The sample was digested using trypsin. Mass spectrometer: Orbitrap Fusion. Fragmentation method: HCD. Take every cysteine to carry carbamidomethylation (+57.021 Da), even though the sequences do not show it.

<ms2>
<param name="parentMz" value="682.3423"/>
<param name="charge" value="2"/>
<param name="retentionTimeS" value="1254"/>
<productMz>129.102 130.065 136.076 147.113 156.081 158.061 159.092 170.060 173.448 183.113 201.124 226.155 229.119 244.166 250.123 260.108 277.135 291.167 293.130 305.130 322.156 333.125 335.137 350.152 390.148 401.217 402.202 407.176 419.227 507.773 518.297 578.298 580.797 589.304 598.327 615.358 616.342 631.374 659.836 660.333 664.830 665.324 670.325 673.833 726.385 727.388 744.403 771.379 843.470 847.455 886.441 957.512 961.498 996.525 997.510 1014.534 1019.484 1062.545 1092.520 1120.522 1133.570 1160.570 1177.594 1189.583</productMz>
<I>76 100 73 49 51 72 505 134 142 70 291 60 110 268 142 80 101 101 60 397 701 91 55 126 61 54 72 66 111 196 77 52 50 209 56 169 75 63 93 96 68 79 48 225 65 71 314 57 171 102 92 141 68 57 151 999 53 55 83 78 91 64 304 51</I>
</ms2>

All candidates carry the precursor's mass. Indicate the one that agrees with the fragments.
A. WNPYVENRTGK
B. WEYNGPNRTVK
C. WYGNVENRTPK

C
How many b and y ions match? 4 for A, 3 for B and 14 for C.

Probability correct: 0.99
Fragment annotation: {"y1-H2O": 129.102, "Y immonium": 136.076, "y1": 147.113, "W immonium": 159.092, "internal VE-CO": 201.124, "y2-H2O": 226.155, "internal VE": 229.119, "y2": 244.166, "a2": 322.156, "internal YGN": 335.137, "b2": 350.152, "b3": 407.176, "y9^2": 507.773, "y10-NH3^2": 580.797, "y10^2": 589.304, "y5-NH3": 598.327, "y5": 615.358, "parent-NH3^2": 673.833, "y6-H2O": 726.385, "y6": 744.403, "y7": 843.470, "y8": 957.512, "y9-H2O": 996.525, "y9-NH3": 997.510, "y9": 1014.534, "b8": 1019.484, "a9": 1092.520, "b9": 1120.522, "y10-NH3": 1160.570, "y10": 1177.594}